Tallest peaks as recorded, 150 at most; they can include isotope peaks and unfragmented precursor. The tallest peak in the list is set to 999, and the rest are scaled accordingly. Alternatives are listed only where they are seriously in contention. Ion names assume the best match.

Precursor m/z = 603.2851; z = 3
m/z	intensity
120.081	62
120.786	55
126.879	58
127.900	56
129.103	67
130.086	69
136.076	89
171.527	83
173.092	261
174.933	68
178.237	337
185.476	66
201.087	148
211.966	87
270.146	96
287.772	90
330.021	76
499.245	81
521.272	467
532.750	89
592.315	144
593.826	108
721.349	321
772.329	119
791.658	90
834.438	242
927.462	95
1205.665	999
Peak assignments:
521.272 → y(4)
592.315 → y(5) +A
721.349 → y(6) +E
834.438 → y(7) +L
201.087 → b(2) +AE
772.329 → b(7)
129.103 → y(1)-H2O
130.086 → y(1)-NH3
173.092 → a(2)
136.076 → imm(Y)
Best candidate: AEDLDVEAMLEAPYNK
Confidence in the match: 90%
PTMs: none
Chemical formula: C78H122N18O29S
Monoisotopic mass: 1806.8346 Da
Backbone bonds with an ion: 6 of 15
Source protein: RNA-binding protein 39 (LOC113501455, A0A7E5WDA1)
Location: 2-17
Measured neutral mass: 1806.833 Da
Order not shown by the fragments: A1-E2, D3-E7, A8-M9, P13-K16

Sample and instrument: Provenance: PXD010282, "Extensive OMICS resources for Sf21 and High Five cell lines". The study's record names Spodoptera frugiperda and Trichoplusia ni. The sample: strain: High Five; material: cells; extract: tryptic peptides, high pH reversed-phase prefractionated; method: MaxQuant Andromeda peak list, HCD FTMS. Protein digestion was performed with trypsin. Multiply charged fragments may be listed at their singly charged m/z, since the data were charge-deconvoluted.